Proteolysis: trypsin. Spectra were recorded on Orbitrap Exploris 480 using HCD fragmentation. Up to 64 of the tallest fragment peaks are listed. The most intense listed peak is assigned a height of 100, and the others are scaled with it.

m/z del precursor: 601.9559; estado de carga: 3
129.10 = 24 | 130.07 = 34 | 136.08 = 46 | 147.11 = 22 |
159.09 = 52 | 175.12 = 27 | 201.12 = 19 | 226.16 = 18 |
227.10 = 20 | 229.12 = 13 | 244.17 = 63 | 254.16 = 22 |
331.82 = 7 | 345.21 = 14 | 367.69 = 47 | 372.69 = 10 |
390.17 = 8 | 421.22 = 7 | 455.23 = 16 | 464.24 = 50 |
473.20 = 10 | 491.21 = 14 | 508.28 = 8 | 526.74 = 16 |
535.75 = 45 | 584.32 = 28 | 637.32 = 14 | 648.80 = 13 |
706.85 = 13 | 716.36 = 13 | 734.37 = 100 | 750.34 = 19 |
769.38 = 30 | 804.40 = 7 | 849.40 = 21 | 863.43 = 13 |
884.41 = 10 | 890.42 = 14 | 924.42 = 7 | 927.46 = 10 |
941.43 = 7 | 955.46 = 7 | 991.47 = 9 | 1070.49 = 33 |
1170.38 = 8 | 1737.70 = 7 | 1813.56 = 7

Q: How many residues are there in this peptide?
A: Its length is 14 residues.

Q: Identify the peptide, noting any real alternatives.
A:
1. RPKEEEWDPEYTPK [0.99]

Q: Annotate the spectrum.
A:
  129.10 y1-H2O
  136.08 imm(Y)
  147.11 y1
  159.09 imm(W)
  226.16 y2-H2O
  227.10 int PE
  244.17 y2
  254.16 b2
  345.21 y3
  367.69 y6²⁺
  390.17 int PEY
  491.21 int PEYT
  508.28 y4
  526.74 b8-H2O²⁺
  535.75 b8²⁺
  637.32 y5
  648.80 b10²⁺
  716.36 y6-H2O
  734.37 y6
  769.38 b6
  849.40 y7
  955.46 b7
  1070.49 b8

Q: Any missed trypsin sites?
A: It contains 1, located after K3.

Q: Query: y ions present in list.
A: y1, y2, y3, y4, y5, y6 and y7.

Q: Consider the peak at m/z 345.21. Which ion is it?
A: The signal at m/z 345.21 corresponds to y3, namely the last 3 residues (TPK), charge 1+.

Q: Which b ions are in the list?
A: b2, b6, b7, b8 and b10.